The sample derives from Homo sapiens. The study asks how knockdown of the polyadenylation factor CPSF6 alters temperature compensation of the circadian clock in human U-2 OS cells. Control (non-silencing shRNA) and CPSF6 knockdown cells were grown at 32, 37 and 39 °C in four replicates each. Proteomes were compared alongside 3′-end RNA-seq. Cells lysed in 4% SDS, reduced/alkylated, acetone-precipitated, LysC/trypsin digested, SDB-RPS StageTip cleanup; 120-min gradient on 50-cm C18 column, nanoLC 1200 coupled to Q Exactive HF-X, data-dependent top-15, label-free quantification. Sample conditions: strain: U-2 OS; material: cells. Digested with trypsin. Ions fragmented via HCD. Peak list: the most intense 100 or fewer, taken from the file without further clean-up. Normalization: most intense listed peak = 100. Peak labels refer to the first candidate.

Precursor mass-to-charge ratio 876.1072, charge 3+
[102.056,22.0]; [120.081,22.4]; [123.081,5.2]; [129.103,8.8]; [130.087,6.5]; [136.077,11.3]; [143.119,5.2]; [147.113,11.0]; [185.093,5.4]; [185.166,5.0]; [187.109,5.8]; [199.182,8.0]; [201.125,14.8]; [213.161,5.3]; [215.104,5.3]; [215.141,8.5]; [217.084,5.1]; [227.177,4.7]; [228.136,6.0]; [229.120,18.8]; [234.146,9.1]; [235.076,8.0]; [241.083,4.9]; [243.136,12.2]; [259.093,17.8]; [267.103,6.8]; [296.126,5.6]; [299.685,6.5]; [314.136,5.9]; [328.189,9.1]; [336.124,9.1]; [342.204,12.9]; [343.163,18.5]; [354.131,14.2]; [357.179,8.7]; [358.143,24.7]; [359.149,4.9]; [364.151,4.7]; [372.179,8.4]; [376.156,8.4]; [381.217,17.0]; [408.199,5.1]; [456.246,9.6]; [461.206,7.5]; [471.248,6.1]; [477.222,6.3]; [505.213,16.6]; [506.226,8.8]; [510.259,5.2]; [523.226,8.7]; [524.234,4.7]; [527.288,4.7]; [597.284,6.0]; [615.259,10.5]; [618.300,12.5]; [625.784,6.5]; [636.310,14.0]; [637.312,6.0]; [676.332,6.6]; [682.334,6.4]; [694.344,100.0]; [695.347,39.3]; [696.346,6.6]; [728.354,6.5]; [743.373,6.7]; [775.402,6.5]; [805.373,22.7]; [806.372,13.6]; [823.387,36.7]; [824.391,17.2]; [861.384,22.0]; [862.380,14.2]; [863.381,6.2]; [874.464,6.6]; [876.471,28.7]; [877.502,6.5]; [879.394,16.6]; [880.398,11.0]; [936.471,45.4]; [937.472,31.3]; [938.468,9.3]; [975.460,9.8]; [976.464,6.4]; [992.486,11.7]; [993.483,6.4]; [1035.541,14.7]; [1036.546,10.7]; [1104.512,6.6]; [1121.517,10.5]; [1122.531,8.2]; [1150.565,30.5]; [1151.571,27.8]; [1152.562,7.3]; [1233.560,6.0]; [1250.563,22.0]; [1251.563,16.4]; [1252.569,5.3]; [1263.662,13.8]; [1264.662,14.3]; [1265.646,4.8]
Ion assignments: {"102.056": "a_1", "120.081": "F immonium", "129.103": "y_1-18", "130.087": "y_1-17", "147.113": "y_1", "185.093": "PS internal", "185.166": "VI-28 internal", "187.109": "DV-28 internal", "199.182": "IL-28 internal", "201.125": "a_2", "213.161": "VI internal", "215.104": "DV internal", "215.141": "EL-28 internal", "217.084": "SE internal", "227.177": "IL internal", "228.136": "LN internal", "229.120": "b_2", "234.146": "y_2", "241.083": "EE-18 internal", "243.136": "EL internal", "259.093": "EE internal", "296.126": "EPS-18 internal", "314.136": "EPS internal", "328.189": "LDV internal", "342.204": "ILD internal", "357.179": "LNE internal", "358.143": "b_3-18", "359.149": "b_3-18 M+1", "364.151": "SEF internal", "372.179": "ELE internal", "376.156": "b_3", "381.217": "y_3", "408.199": "M[+15.9949]FL internal", "461.206": "PSEF internal", "471.248": "EILD internal", "505.213": "b_4-18", "510.259": "y_4", "523.226": "b_4", "524.234": "b_4 M+1", "597.284": "y_5", "618.300": "b_5-18", "636.310": "b_5", "637.312": "b_5 M+1", "676.332": "y_6-18", "694.344": "y_6", "695.347": "y_6 M+1", "696.346": "y_6 M+2", "805.373": "y_7-18", "806.372": "y_7-18 M+1", "823.387": "y_7", "824.391": "y_7 M+1", "861.384": "b_7-18", "862.380": "b_7-18 M+1", "863.381": "b_7-18 M+2", "874.464": "y_15^2+", "879.394": "b_7", "880.398": "b_7 M+1", "936.471": "y_8", "937.472": "y_8 M+1", "938.468": "y_8 M+2", "975.460": "b_8-17", "976.464": "b_8-17 M+1", "992.486": "b_8", "993.483": "b_8 M+1", "1035.541": "y_9", "1036.546": "y_9 M+1", "1104.512": "b_9-17", "1121.517": "b_9", "1122.531": "b_9 M+1", "1150.565": "y_10", "1151.571": "y_10 M+1", "1233.560": "b_10-17", "1250.563": "b_10", "1251.563": "b_10 M+1", "1252.569": "b_10 M+2", "1263.662": "y_11", "1264.662": "y_11 M+1"}
First choice: EVM[+15.9949]FLNELEEILDVIEPSEFSK [near certain]
PTMs: oxidation on M3 | Chemical formula: C118H184N24O41S | Precursor mass error: +8.6 ppm | Bond coverage: 19 of 21